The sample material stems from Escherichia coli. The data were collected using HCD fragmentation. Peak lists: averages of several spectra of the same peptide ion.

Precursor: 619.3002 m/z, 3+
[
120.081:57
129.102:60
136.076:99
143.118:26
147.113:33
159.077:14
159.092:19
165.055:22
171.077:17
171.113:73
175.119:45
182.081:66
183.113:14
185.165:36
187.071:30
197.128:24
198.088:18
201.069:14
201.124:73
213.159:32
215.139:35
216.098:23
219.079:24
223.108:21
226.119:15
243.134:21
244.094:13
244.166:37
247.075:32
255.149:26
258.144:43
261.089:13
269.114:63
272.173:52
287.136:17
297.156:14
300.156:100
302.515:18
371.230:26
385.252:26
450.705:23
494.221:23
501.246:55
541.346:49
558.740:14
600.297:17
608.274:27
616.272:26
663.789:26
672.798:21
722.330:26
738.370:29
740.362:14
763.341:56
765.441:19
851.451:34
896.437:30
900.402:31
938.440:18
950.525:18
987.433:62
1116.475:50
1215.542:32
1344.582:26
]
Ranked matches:
  LGEIVEVESHFDYYR	99%
PTMs: none | Calculated monoisotopic mass: 1854.8788 Da | Bond coverage: 12 of 14 | Protein: Uncharacterized oxidoreductase YhhX (yhhX, P46853) | Residues: 143-157 | Taxon: Escherichia coli | Order not shown by the fragments: L1-G2
Annotation:
120.081 imm(F)
136.076 imm(Y)
143.118 a2
159.077 GE-CO internal
171.113 b2
175.119 y1
185.165 IV-CO internal
187.071 GE internal
213.159 IV internal
215.139 EI-CO internal
243.134 EI internal
300.156 b3
450.705 y6^2+
494.221 y7^2+
501.246 y3
558.740 y8^2+
608.274 y9^2+
616.272 y4
663.789 y10-H2O^2+
672.798 y10^2+
722.330 y11^2+
763.341 y5
851.451 b8-H2O
900.402 y6
987.433 y7
1116.475 y8
1215.542 y9
1344.582 y10